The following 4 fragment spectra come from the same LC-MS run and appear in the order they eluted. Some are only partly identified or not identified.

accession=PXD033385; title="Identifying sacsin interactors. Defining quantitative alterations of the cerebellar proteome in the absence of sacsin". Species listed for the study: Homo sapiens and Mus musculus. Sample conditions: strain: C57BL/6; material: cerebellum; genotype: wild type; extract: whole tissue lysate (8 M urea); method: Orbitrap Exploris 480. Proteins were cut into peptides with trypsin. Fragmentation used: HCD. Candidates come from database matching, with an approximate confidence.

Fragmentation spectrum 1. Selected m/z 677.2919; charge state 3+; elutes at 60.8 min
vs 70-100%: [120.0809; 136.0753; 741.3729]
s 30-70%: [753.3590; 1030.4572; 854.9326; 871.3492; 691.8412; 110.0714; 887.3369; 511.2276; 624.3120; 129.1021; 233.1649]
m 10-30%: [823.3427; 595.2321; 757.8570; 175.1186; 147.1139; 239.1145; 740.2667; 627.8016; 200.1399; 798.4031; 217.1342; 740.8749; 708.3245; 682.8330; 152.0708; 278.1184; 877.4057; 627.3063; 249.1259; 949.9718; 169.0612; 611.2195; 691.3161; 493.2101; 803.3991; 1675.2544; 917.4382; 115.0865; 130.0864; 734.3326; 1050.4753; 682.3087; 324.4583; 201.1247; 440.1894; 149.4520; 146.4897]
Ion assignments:
| m/z | ion |
|---|---|
| 120.0809 | immonium F |
| 136.0753 | immonium Y |
| 753.3590 | b7 |
| 1030.4572 | b9 |
| 110.0714 | immonium H |
| 887.3369 | y7 |
| 511.2276 | b5 |
| 624.3120 | b6 |
| 823.3427 | y7-CH4SO |
| 175.1186 | y1 |
| 239.1145 | b2 |
| 740.2667 | y6 |
| 611.2195 | y5 |
| 493.2101 | b5-H2O |
| 440.1894 | b4 |
Peptide candidates: {"THNSALEYNIFEGM[Oxidation]ECR": "90%"}
Elemental formula: C85H128N24O30S2
Error: -6.4 ppm
Intensity explained: 43%
Measured neutral mass: 2028.854 Da

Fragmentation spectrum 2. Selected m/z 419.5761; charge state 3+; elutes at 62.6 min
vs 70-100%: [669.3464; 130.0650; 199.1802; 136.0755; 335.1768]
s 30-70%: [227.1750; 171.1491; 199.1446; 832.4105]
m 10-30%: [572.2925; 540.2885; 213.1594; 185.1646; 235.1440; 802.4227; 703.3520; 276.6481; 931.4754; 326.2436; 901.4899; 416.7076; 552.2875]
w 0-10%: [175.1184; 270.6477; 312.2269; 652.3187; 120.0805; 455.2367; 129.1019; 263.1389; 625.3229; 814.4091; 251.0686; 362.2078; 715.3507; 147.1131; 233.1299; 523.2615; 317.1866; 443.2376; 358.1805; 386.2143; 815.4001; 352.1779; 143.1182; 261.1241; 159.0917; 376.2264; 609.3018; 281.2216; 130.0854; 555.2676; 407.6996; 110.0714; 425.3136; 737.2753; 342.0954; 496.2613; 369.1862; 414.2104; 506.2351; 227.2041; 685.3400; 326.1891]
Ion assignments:
| m/z | ion |
|---|---|
| 669.3464 | y5 |
| 199.1802 | a2 |
| 136.0755 | immonium Y |
| 335.1768 | y5 2+ |
| 227.1750 | b2 |
| 171.1491 | internal-VV-CO |
| 199.1446 | internal-VV |
| 832.4105 | y6 |
| 572.2925 | y4 |
| 213.1594 | internal-LV |
| 185.1646 | internal-LV-CO |
| 235.1440 | internal-VY-CO |
| 931.4754 | y7 |
| 326.2436 | b3 |
| 416.7076 | y6 2+ |
| 175.1184 | y1 |
| 312.2269 | internal-LVV |
| 652.3187 | y5-NH3 |
| 263.1389 | internal-VY |
| 362.2078 | internal-VVY |
| 233.1299 | internal-YP-CO |
| 386.2143 | y3 |
| 261.1241 | internal-YP |
| 159.0917 | immonium W |
| 555.2676 | y4-NH3 |
| 407.6996 | y6-H2O 2+ |
| 425.3136 | b4 |
| 369.1862 | y3-NH3 |
Peptide candidates: {"LLVVYPWT[Dehydrated]QR": "90%"}
Elemental formula: C62H93N15O13
Error: -1.0 ppm
Intensity explained: 72%
Measured neutral mass: 1255.706 Da

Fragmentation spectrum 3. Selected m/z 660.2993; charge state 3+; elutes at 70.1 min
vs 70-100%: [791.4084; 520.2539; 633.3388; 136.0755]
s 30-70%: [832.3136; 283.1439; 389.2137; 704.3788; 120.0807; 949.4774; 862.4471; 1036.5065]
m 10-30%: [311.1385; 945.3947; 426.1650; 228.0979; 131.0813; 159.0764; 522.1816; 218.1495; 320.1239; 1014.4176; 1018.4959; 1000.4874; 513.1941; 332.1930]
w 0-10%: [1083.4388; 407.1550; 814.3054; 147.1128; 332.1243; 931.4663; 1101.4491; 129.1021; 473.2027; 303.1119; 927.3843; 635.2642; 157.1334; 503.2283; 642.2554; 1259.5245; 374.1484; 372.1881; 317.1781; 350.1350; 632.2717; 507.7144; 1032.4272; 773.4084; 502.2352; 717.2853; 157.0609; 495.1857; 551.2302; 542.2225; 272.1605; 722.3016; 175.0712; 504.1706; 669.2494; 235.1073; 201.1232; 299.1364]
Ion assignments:
| m/z | ion |
|---|---|
| 136.0755 | immonium Y |
| 832.3136 | b7 |
| 283.1439 | a2 |
| 389.2137 | y4 |
| 120.0807 | immonium F |
| 311.1385 | b2 |
| 945.3947 | b8 |
| 426.1650 | b3 |
| 228.0979 | internal-SS[Dehydrated]A |
| 131.0813 | internal-AS-CO |
| 159.0764 | internal-AS |
| 218.1495 | y2 |
| 320.1239 | internal-FGD |
| 1014.4176 | b9-H2O |
| 513.1941 | b4 |
| 332.1930 | y3 |
| 1083.4388 | b10-H2O |
| 407.1550 | internal-DSFG |
| 814.3054 | b7-H2O |
| 147.1128 | y1 |
| 332.1243 | internal-FDS-H2O |
| 1101.4491 | b10 |
| 129.1021 | y1-H2O |
| 927.3843 | b8-H2O |
| 642.2554 | b5-H2O |
| 1259.5245 | b12 |
| 372.1881 | y4-NH3 |
| 350.1350 | internal-FDS |
| 1032.4272 | b9 |
| 717.2853 | b6 |
| 157.0609 | internal-SS[Dehydrated] |
| 495.1857 | b4-H2O |
| 272.1605 | internal-SAI |
| 235.1073 | internal-SF |
| 201.1232 | y2-NH3 |
| 299.1364 | internal-S[Dehydrated]ASA |
Peptide candidates: {"YFDSFGDLSS[Dehydrated]ASAIM[Oxidation]GNAK": "50%", "YFDSFGDLS[Dehydrated]SASAIM[Oxidation]GNAK": "25%", "YFDSFGDLSSAS[Dehydrated]AIM[Oxidation]GNAK": "15%"}
Measured neutral mass: 1977.876 Da

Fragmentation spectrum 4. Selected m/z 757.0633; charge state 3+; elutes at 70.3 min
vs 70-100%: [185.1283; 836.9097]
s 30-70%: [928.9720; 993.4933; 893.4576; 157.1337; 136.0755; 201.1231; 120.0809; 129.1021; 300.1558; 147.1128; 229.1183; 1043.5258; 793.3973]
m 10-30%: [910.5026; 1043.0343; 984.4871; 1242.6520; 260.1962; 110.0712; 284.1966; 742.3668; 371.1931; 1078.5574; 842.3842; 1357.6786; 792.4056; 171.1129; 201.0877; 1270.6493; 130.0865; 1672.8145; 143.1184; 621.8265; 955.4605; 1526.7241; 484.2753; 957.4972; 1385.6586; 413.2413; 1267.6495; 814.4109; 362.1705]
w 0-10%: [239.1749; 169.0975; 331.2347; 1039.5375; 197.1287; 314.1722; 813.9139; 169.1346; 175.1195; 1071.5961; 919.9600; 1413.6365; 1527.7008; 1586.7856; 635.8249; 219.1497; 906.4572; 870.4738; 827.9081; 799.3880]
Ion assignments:
| m/z | ion |
|---|---|
| 185.1283 | b2 |
| 836.9097 | y15 2+ |
| 928.9720 | y17 2+ |
| 993.4933 | y18 2+ |
| 893.4576 | y16 2+ |
| 157.1337 | a2 |
| 136.0755 | immonium Y |
| 201.1231 | internal-LS |
| 129.1021 | y1-H2O |
| 300.1558 | internal-AVE |
| 147.1128 | y1 |
| 229.1183 | internal-VE |
| 793.3973 | y14 2+ |
| 1043.0343 | y19 2+ |
| 984.4871 | y18-H2O 2+ |
| 1242.6520 | y11 |
| 260.1962 | y2 |
| 284.1966 | b3 |
| 371.1931 | internal-AVEA |
| 1078.5574 | y20 2+ |
| 1357.6786 | y12 |
| 171.1129 | internal-AV |
| 201.0877 | internal-EA |
| 130.0865 | y1-NH3 |
| 1672.8145 | y15 |
| 143.1184 | internal-AV-CO |
| 621.8265 | y11 2+ |
| 484.2753 | b5 |
| 413.2413 | b4 |
| 331.2347 | y3 |
| 314.1722 | internal-EAL |
| 919.9600 | y17-H2O 2+ |
| 870.4738 | y7 |
| 827.9081 | y15-H2O 2+ |
Peptide candidates: {"LAVEALSS[Formyl]LDGDLSGRYYALK": "75%", "LAVEALSSLDGDLS[Formyl]GRYYALK": "10%"}
Measured neutral mass: 2268.168 Da